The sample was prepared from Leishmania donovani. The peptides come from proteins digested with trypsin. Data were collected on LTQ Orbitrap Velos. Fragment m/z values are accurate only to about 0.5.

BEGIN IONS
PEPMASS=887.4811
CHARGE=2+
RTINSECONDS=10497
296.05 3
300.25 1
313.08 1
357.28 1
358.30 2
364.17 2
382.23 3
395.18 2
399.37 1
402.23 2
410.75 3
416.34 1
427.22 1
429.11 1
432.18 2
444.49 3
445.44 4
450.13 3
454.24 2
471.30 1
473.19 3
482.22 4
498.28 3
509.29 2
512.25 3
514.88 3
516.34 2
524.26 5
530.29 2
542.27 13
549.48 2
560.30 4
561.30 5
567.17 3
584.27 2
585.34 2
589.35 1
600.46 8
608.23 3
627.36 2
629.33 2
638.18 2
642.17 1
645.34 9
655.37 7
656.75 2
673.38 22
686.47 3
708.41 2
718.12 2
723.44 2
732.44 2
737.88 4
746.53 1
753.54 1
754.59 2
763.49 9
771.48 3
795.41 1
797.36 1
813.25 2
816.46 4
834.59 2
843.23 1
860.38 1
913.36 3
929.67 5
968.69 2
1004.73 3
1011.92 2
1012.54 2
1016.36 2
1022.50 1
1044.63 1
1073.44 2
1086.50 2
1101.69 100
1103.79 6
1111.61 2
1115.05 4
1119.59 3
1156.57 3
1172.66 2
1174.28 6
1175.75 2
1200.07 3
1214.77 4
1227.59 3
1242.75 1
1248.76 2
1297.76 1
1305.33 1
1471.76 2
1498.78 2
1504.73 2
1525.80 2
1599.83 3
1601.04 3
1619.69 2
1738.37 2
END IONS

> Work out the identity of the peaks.
416.34 = y_3+, 600.46 = y_5+, 763.49 = y_6+, 1004.73 = y_8+, 1101.69 = y_9+, 1214.77 = y_10+, 560.30 = b_5+, 673.38 = b_6+, 1599.83 = b_14+, 542.27 = b_5-H2O+, 655.37 = b_6-H2O+, 1156.57 = b_10-H2O+, 1227.59 = b_11-H2O+, 645.34 = a_6+

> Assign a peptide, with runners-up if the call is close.
SDLEDIPQLYALLQR
Reliability: 99%
Runners-up: none